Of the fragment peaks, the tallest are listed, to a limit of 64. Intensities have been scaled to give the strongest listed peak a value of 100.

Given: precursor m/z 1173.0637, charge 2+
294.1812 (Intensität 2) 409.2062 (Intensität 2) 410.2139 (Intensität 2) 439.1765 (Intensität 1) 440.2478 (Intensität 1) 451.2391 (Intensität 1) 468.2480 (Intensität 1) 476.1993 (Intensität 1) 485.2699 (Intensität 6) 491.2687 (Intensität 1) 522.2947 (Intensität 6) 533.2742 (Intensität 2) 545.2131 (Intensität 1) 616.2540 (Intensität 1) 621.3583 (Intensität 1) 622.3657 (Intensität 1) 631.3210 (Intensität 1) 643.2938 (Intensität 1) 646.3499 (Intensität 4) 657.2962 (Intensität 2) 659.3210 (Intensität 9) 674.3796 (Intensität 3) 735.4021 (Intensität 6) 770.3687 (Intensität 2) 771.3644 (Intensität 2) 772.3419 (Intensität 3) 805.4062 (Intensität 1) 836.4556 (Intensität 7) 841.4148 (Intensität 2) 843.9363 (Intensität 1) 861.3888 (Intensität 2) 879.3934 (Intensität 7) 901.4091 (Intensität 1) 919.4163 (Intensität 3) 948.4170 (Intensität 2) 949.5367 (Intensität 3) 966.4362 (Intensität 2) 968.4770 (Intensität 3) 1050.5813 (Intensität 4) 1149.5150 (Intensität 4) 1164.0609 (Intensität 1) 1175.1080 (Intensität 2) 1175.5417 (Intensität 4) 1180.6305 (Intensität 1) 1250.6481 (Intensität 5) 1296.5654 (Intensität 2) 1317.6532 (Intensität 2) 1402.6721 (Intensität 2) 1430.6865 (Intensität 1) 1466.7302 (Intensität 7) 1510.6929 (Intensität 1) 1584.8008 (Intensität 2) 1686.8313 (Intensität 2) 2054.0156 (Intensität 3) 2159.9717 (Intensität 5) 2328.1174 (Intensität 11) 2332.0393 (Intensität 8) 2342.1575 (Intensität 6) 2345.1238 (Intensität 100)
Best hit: ALTQAC[Propionamide]GYSEAETLTNVLDFK (0.99)
Modified residues: propionamide on C6; Calculated monoisotopic mass: 2344.1257 Da; Explained intensity: 65%; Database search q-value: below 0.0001; Stretches of unproven order: A1-A5, G7-Y8, A11-E12, F20-K21
Marked peaks: 2345.1238 -> parent; 659.3210 -> b(6); 879.3934 -> b(8); 836.4556 -> y(7); 1466.7302 -> y(13); 522.2947 -> y(4); 485.2699 -> b(5); 735.4021 -> y(6); 1250.6481 -> y(11); 1050.5813 -> y(9); 949.5367 -> y(8); 1686.8313 -> y(15); 966.4362 -> b(9); 861.3888 -> b(8)-H2O; 409.2062 -> y(3); 948.4170 -> b(9)-H2O; 294.1812 -> y(2); 621.3583 -> y(5); 1164.0609 -> parent-H2O(2+); 468.2480 -> b(5)-NH3; 631.3210 -> a(6)

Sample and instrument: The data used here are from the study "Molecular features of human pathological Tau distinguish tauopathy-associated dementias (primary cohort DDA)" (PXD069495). The origin of the sample is Homo sapiens. Digest: trypsin. Instrument = timsTOF Pro.